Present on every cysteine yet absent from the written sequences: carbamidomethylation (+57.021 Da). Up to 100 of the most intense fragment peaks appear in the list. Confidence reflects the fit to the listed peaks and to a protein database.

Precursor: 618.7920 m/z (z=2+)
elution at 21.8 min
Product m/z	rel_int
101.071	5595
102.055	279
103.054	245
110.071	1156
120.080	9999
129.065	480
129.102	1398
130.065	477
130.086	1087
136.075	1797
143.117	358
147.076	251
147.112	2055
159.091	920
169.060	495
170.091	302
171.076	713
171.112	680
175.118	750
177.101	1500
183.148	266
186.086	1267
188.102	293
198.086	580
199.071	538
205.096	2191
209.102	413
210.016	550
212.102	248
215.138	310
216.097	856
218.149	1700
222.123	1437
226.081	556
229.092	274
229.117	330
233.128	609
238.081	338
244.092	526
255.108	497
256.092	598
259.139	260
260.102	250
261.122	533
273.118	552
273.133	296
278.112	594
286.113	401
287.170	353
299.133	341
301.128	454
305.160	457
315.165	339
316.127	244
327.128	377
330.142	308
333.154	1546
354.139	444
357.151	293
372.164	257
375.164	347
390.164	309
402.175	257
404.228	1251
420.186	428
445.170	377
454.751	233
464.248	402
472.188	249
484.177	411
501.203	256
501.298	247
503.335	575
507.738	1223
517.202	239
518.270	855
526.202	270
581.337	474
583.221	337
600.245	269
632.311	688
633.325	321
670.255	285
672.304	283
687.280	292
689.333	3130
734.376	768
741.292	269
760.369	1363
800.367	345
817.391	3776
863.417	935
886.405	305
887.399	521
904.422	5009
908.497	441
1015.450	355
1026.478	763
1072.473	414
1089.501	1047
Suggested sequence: FGQSGAGNNWAK (confidence 99%)
Backbone bonds with an ion: 11 of 11 | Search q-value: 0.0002 | Residues the ladder does not order: none
Labelled peaks:
120.080 Imm-F
101.071 Imm-Q
904.422 y9
817.391 y8
689.333 y6
205.096 b2
147.112 y1
218.149 y2
333.154 b3
177.101 a2
129.102 y1-H2O
760.369 y7
186.086 int GQ
404.228 y3
507.738 y10-H2O^2
130.086 y1-NH3
1089.501 y11
159.091 Imm-W
216.097 int QS
518.270 y4
632.311 y5
198.086 int QS-H2O
273.118 int GQS
887.399 y9-NH3
255.108 int GQS-H2O
129.065 int GA
305.160 a3
301.128 int NW
420.186 b4
286.113 int GNN
1015.450 y10-NH3
800.367 y8-NH3
886.405 y9-H2O
273.133 int NW-CO
188.102 int QS-CO
357.151 int AGNN
672.304 y6-NH3
229.092 int NN
402.175 b4-H2O
372.164 int NWA
472.188 int GNNW
316.127 b3-NH3

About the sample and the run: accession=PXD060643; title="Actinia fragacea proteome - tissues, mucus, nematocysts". Source organism: Actinia fragacea. The sample: extract: SDT buffer protein extract, trypsin digest. Peptides were produced with trypsin as the protease. Data were collected on Q Exactive HF.